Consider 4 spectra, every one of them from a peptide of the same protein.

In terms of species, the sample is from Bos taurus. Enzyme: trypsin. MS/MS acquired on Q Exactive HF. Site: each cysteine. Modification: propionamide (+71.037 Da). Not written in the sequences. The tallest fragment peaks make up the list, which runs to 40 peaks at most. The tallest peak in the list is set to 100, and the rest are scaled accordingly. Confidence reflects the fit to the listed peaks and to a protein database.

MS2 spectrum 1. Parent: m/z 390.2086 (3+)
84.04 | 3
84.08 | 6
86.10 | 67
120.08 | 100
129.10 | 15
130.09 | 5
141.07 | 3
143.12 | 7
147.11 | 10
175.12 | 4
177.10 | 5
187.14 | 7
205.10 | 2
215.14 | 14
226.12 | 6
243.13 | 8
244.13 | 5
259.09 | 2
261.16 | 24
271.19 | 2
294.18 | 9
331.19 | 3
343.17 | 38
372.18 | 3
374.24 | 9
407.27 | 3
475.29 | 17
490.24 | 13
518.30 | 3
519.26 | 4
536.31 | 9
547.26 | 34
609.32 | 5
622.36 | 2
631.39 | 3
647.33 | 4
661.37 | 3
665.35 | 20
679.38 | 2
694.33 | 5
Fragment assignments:
| m/z | ion |
|---|---|
| 147.11 | y1 |
| 261.16 | y2 |
| 374.24 | y3 |
| 475.29 | y4 |
| 622.36 | y5 |
| 679.38 | y6 |
| 343.17 | b3 |
| 490.24 | b4 |
| 547.26 | b5 |
| 694.33 | b6 |
| 129.10 | y1-H2O |
| 130.09 | y1-NH3 |
| 244.13 | y2-NH3 |
| 661.37 | y6-H2O |
| 331.19 | y6-H2O 2+ |
| 519.26 | a5 |
| 177.10 | FG-CO internal |
| 187.14 | TI-CO internal |
| 205.10 | FG internal |
| 215.14 | TI internal |
| 84.08 | Imm-K-NH3 |
| 86.10 | Imm-L/I |
| 120.08 | Imm-F |
Assignment: RADFGFTINK
Certainty: near certain
Could also be: n/a

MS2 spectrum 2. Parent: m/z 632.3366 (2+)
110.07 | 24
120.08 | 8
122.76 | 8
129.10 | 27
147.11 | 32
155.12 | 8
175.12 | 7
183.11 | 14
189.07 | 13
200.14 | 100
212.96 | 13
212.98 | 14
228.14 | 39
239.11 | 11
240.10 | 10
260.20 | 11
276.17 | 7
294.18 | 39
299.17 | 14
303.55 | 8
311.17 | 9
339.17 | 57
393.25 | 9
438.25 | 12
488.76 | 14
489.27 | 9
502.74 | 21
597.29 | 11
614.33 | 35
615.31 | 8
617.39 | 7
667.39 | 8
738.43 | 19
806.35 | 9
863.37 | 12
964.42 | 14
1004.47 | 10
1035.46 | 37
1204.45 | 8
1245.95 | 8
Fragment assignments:
| m/z | ion |
|---|---|
| 147.11 | y1 |
| 260.20 | y2 |
| 667.39 | y6 |
| 738.43 | y7 |
| 438.25 | y8 2+ |
| 189.07 | b2 |
| 597.29 | b6 |
| 1004.47 | b10 |
| 502.74 | b10 2+ |
| 129.10 | y1-H2O |
| 110.07 | Imm-H |
Assignment: MGVTHAAQAHLK
Certainty: near certain
Could also be: n/a
Probably mixed in: NIATGSAENEEK/2 at m/z 631.80, with b2 228.14, b3 299.17, b7 615.31, y8 863.37, y9 964.42, y10 1035.46

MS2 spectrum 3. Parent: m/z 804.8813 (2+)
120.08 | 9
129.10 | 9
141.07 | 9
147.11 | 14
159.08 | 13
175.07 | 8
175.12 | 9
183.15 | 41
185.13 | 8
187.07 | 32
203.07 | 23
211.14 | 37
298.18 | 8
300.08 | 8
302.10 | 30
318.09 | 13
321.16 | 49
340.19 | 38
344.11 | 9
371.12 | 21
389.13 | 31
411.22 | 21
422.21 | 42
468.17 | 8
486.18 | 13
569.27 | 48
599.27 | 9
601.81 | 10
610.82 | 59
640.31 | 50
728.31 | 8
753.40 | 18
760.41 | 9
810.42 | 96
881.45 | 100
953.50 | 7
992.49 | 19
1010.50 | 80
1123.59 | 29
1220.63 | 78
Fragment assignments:
| m/z | ion |
|---|---|
| 147.11 | y1 |
| 321.16 | y2 |
| 422.21 | y3 |
| 569.27 | y4 |
| 640.31 | y5 |
| 753.40 | y6 |
| 810.42 | y7 |
| 881.45 | y8 |
| 1010.50 | y9 |
| 1123.59 | y10 |
| 1220.63 | y11 |
| 610.82 | y11 2+ |
| 187.07 | b2 |
| 302.10 | b3 |
| 389.13 | b4 |
| 486.18 | b5 |
| 599.27 | b6 |
| 728.31 | b7 |
| 129.10 | y1-H2O |
| 992.49 | y9-H2O |
| 601.81 | y11-H2O 2+ |
| 371.12 | b4-H2O |
| 468.17 | b5-H2O |
| 159.08 | a2 |
| 175.07 | DS-CO internal |
| 183.15 | PL-CO internal |
| 185.13 | LA internal |
| 203.07 | DS internal |
| 211.14 | PL internal |
| 298.18 | SPL internal |
| 300.08 | DDS-H2O internal |
| 318.09 | DDS internal |
| 340.19 | PLE internal |
| 411.22 | PLEA internal |
| 120.08 | Imm-F |
Assignment: ADDSPLEAGLAFTCK
Certainty: near certain
Could also be: n/a

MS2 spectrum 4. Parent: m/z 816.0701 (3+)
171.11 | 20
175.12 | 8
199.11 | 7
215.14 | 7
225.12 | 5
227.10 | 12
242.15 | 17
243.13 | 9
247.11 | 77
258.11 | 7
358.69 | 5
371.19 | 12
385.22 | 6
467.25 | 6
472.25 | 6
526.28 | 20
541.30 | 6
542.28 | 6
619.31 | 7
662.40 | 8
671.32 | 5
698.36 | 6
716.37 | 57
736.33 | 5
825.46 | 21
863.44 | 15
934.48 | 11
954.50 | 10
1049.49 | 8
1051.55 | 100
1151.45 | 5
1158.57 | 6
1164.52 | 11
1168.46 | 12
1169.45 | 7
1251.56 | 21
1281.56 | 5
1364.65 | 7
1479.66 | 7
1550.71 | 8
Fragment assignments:
| m/z | ion |
|---|---|
| 385.22 | y3 |
| 472.25 | y4 |
| 619.31 | y5 |
| 716.37 | y6 |
| 358.69 | y6 2+ |
| 863.44 | y7 |
| 934.48 | y8 |
| 1049.49 | y9 |
| 1164.52 | y10 |
| 1251.56 | y11 |
| 1364.65 | y12 |
| 1479.66 | y13 |
| 1550.71 | y14 |
| 171.11 | b2 |
| 541.30 | b5 |
| 698.36 | y6-H2O |
| 371.19 | LQE internal |
Assignment: AVLQELLEADLSDDAFPFSTHK
Certainty: very likely
Could also be: n/a

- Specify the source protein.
  Sarcosine dehydrogenase (SARDH, E1BB28).

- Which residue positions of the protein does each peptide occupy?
  AVLQELLEADLSDDAFPFSTHK (693-714), ADDSPLEAGLAFTCK (787-801), RADFGFTINK (855-864), MGVTHAAQAHLK (894-905).

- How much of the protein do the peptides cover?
  The peptides cover 59 of the 919 residues, i.e. 6%.